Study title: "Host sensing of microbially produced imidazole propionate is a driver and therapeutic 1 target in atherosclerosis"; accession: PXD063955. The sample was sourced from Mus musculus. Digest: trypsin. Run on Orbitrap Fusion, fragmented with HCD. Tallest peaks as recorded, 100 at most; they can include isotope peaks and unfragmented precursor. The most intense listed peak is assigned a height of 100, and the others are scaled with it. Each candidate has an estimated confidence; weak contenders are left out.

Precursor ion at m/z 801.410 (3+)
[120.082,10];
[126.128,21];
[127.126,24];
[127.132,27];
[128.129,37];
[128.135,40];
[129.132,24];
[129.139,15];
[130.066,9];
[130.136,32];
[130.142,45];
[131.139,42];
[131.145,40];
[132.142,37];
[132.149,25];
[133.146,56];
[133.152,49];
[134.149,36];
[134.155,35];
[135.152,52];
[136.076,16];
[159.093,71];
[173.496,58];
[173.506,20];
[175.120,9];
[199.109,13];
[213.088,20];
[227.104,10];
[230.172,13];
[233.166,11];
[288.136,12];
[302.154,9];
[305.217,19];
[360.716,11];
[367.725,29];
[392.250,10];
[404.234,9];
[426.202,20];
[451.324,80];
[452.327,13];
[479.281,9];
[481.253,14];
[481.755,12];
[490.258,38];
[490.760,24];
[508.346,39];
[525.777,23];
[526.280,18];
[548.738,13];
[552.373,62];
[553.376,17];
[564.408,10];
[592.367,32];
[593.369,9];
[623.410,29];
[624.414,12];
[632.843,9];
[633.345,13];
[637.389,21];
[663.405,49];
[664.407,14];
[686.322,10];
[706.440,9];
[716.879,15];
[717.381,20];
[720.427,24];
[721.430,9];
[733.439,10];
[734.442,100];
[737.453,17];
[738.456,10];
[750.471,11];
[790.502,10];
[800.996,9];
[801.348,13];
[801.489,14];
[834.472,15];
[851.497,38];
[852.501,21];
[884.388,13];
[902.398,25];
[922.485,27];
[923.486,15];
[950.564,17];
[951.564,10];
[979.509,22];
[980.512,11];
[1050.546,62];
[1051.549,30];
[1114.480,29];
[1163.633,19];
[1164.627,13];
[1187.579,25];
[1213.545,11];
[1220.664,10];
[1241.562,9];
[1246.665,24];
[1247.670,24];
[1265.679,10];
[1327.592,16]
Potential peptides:
1. C[Carbamidomethyl]PTVDIDTPDVNIEVPEGK[TMTpro] | very high, 99%
Elemental formula: C97[13C]7H169N23[15N]2O37S; Neutral mass: 2401.208 Da; Order not fixed by the main ion series: C1-I6, D7-T8, P9-D10, I13-V15
Peaks accounted for: y1 (451.32) | y2 (508.35) | y3 (637.39) | y4 (734.44) | y4^2 (367.73) | b6 (686.32) | b8 (902.40) | b10 (1114.48) | b11 (1213.55) | b12 (1327.59) | b8-H2O (884.39) | internal PDVN (426.20) | tag ion (305.22) | tag reporter (126.13) | tag reporter (127.13) | tag reporter (127.13) | tag reporter (128.13) | tag reporter (128.14) | tag reporter (129.13) | tag reporter (129.14) | tag reporter (130.14) | tag reporter (130.14) | tag reporter (131.14) | tag reporter (131.15) | tag reporter (132.14) | tag reporter (132.15) | tag reporter (133.15) | tag reporter (133.15) | tag reporter (134.15) | tag reporter (134.16) | tag reporter (135.15) | y1 isotope (452.33)